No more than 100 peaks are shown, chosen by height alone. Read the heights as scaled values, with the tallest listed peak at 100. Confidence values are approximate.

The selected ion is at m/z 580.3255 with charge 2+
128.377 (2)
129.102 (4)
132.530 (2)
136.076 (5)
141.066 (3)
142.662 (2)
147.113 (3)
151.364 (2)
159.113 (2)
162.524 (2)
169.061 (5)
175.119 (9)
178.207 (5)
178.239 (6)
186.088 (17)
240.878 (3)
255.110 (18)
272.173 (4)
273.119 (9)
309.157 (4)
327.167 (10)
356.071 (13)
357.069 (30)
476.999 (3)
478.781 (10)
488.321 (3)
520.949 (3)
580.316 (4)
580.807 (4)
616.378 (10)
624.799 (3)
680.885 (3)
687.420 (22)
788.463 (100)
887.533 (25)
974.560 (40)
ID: ANSVTAQSIIR
Probability correct: 99%
Runners-up: none
PTMs: none
Molecular formula: C48H86N16O17
Calculated mass: 1158.6357 Da
Cleavages seen: 7 of 10
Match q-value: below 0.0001
Source protein: Nucleoporin NUP188 homolog (LOC113496510, A0A7E5VTB5)
Annotated peaks: 175.12 = y1 +R | 488.32 = y4 +SII | 616.38 = y5 +Q | 687.42 = y6 +A | 788.46 = y7 +T | 887.53 = y8 +V | 974.56 = y9 +S | 186.09 = b2 +AN | 273.12 = b3 +S | 478.78 = y9-H2O 2+ | 169.06 = b2-NH3 | 255.11 = b3-H2O

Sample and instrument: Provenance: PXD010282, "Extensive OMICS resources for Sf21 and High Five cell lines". Species in the dataset: Spodoptera frugiperda and Trichoplusia ni. Experimental condition: strain: High Five; material: cells; extract: tryptic peptides, high pH reversed-phase prefractionated; method: MaxQuant Andromeda peak list, HCD FTMS. The proteins had been digested by trypsin. Fragment m/z values are singly charged equivalents where a charge could be assigned, and as recorded otherwise.